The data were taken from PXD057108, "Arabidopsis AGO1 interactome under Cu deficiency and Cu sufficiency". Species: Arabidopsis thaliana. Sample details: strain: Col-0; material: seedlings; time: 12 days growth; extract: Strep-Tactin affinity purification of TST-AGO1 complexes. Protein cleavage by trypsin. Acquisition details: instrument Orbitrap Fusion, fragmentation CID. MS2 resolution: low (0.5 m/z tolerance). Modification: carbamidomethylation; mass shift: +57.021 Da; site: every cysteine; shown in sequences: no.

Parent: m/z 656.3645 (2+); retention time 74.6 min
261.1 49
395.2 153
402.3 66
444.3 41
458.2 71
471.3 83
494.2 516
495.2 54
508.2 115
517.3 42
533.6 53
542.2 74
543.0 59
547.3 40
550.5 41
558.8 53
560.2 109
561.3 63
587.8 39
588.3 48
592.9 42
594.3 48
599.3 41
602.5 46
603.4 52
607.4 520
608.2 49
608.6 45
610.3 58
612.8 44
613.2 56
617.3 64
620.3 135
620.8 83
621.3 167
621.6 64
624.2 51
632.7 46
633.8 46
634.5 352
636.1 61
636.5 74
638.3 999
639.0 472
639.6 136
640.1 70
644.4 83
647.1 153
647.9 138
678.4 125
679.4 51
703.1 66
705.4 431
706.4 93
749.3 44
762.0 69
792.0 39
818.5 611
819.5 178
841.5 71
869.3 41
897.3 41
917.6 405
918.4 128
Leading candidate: LFPLYAIVSSTT
Assignment confidence: almost certain
Molecular formula: C63H98N12O18
Monoisotopic mass: 1310.7122 Da
Intensity explained: 45%
Bonds covered: 5 of 11
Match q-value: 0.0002
Order not fixed by the main ion series: L1-L4, S9-T12
Peak assignments: [(395.2, "y4"), (471.3, "b4"), (494.2, "y5"), (495.2, "y5 13C"), (607.4, "y6"), (634.5, "b5"), (678.4, "y7"), (679.4, "y7 13C"), (705.4, "b6"), (706.4, "b6 13C"), (818.5, "b7"), (819.5, "b7 13C"), (841.5, "y8"), (917.6, "b8"), (918.4, "b8 13C")]